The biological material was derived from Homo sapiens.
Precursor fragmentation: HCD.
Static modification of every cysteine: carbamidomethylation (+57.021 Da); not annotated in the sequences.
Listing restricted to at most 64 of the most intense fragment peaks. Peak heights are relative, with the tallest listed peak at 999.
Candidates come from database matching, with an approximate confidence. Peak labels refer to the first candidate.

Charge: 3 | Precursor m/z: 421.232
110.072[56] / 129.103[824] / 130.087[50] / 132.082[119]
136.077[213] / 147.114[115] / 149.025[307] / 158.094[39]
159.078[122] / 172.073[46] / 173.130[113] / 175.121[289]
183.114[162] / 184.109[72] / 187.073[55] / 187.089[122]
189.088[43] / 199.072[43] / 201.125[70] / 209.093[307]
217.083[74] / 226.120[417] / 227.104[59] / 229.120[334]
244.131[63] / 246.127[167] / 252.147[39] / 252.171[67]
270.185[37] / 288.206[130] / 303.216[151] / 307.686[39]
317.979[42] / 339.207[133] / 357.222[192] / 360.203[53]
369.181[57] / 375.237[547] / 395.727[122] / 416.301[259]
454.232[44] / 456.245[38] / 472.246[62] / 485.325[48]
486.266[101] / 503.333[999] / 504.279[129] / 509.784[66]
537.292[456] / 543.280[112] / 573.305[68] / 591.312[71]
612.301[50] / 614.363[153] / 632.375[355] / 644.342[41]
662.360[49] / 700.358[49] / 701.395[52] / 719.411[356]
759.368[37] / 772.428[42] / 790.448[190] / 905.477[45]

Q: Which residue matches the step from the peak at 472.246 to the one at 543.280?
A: Observed 71.034, residue mass 71.037, matched to alanine (A).

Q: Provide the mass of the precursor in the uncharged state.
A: By the relation M = (m/z − 1.00728) × 3, M is 1260.674 Da.

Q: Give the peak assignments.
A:
147.114: y1
303.216: y2
416.301: y3
503.333: y4
252.171: y4²⁺
632.375: y5
719.411: y6
790.448: y7
395.727: y7²⁺
905.477: y8
509.784: y9²⁺
244.131: b2
472.246: b4
543.280: b5
129.103: y1-H2O
130.087: y1-NH3
485.325: y4-H2O
614.363: y5-H2O
307.686: y5-H2O²⁺
701.395: y6-H2O
226.120: b2-H2O
227.104: b2-NH3
339.207: b3-H2O
454.232: b4-H2O
612.301: b6-H2O
159.078: internal-AS
173.130: internal-SL-CO
183.114: internal-SL-H2O
187.073: internal-DA
189.088: internal-SE-CO
199.072: internal-SE-H2O
201.125: internal-SL
217.083: internal-SE
229.120: internal-LD

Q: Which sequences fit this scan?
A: DKLDASESLRK
Est. probability: 99%

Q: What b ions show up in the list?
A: b2, b4 and b5.